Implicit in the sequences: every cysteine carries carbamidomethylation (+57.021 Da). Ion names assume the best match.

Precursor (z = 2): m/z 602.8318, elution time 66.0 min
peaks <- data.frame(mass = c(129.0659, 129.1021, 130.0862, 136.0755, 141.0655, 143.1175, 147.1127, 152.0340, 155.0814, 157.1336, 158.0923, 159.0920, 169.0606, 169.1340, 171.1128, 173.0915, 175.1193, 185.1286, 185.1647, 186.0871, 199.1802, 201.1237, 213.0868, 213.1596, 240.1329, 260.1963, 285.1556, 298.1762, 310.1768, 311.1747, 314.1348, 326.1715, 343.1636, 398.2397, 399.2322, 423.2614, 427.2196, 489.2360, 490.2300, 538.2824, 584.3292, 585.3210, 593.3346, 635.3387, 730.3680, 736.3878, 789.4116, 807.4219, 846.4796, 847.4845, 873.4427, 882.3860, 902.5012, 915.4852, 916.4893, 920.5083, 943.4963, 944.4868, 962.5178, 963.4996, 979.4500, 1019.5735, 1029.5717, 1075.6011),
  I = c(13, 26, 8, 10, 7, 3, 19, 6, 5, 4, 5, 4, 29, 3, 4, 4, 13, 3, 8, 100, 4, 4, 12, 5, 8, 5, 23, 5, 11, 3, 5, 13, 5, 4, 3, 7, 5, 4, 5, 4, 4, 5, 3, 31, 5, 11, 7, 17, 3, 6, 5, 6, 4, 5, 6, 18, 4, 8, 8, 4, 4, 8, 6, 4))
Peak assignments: 147.1127 = y1+ +K | 310.1768 = y2+ +Y | 423.2614 = y3+ +I | 538.2824 = y4+ +D | 635.3387 = y5+ +P | 736.3878 = y6+ +T | 807.4219 = y7+ +A | 920.5083 = y8+ +L | 1019.5735 = y9+ +V | 186.0871 = b2+ +GQ | 285.1556 = b3+ +V | 398.2397 = b4+ +L | 129.1021 = y1-H2O+ | 130.0862 = y1-NH3+ | 789.4116 = y7-H2O+ | 902.5012 = y8-H2O+ | 169.0606 = b2-NH3+ | 158.0923 = a2+ | 155.0814 = internal AT-H2O | 157.1336 = internal LA-CO | 173.0915 = internal AT | 185.1286 = internal LA | 185.1647 = internal VL-CO | 213.0868 = internal PD | 213.1596 = internal VL | 314.1348 = internal TPD | 326.1715 = internal PDI | 427.2196 = internal TPDI | 489.2360 = internal PDIY | 136.0755 = Y immonium
Best candidate: GQVLATPDIYK
How sure: 0.99
Mods: none
Chemical formula: C55H89N13O17
Error: -0.7 ppm
Share of listed intensity explained: 70%
Protein: serine-type D-Ala-D-Ala carboxypeptidase (dac, Q1LRW5)
Location: 298-308
Observed mass: 1203.649 Da
Order not fixed by the main ion series: G1-Q2

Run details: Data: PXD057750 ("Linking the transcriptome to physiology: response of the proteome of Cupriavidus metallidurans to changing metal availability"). The sample comes from Cupriavidus metallidurans CH34. The sample: medium: Tris-buffered mineral salt medium with sodium gluconate. Enzyme: trypsin. The fragmentation method was HCD, and the measurements were made on Orbitrap Exploris 480.